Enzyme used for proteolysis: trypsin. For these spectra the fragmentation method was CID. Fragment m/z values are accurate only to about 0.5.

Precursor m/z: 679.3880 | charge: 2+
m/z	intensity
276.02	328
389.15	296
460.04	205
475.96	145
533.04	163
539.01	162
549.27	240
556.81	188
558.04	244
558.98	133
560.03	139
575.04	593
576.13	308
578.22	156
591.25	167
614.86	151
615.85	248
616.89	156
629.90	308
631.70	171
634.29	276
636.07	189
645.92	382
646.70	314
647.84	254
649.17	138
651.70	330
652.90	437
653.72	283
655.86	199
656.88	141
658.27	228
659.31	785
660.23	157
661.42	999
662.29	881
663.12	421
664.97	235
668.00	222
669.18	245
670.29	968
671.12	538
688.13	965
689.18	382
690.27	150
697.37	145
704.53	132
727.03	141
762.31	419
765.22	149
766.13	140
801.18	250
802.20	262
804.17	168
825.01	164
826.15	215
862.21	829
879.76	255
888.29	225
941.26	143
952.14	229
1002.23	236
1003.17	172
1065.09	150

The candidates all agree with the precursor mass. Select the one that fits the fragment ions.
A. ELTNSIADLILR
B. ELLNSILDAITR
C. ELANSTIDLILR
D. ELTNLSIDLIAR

Answer: B, ELLNSILDAITR. b and y ions that find a matching peak: 3 for A, 12 for B, 3 for C and 3 for D.

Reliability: 99%
Fragment ions: 276.02 (y2), 389.15 (y3), 460.04 (y4), 539.01 (b5-H2O), 558.04 (y5-NH3 or y10 2+), 575.04 (y5), 614.86 (y11 2+), 688.13 (y6), 689.18 (y6 isotope), 765.22 (b7-H2O), 801.18 (y7), 888.29 (y8), 1002.23 (y9), 1003.17 (y9 isotope)